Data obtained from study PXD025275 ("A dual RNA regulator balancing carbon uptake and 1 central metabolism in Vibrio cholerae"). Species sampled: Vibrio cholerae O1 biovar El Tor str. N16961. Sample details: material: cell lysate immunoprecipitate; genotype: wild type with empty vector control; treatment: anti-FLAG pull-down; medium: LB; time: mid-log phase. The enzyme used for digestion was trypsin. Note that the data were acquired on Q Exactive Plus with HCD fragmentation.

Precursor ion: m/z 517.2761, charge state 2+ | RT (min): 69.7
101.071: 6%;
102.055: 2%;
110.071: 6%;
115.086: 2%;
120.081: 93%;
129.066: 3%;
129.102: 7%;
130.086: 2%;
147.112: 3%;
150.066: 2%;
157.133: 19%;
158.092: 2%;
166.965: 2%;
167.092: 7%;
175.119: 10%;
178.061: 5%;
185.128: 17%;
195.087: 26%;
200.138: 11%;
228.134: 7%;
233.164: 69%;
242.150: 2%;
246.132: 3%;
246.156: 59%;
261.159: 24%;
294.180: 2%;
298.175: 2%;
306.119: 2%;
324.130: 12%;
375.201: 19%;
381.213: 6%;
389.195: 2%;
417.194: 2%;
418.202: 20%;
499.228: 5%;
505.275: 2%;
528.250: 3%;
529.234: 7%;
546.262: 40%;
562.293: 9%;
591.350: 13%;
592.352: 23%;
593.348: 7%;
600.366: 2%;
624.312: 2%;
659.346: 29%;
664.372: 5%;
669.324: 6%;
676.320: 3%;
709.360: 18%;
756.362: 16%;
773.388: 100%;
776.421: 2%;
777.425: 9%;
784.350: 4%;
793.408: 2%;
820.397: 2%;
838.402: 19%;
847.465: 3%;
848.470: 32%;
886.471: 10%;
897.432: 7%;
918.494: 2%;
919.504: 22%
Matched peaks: {"175.119": "y1", "246.156": "y2", "418.202": "y4", "546.262": "y5", "659.346": "y6", "773.388": "y7", "886.471": "y8", "261.159": "b2", "375.201": "b3", "158.092": "y1-NH3", "528.250": "y5-H2O", "529.234": "y5-NH3", "756.362": "y7-NH3", "233.164": "a2", "200.138": "int(LN-CO)", "228.134": "int(LN)", "242.150": "int(LQ)", "101.071": "imm(Q)", "120.081": "imm(F)"}
Peptide: FLNLQGDAR
Reliability: near certain, 99%
Monoisotopic mass: 1032.5352 Da
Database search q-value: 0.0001
Protein: MSHA pilin protein MshA (VC_0409, H9L4Q5)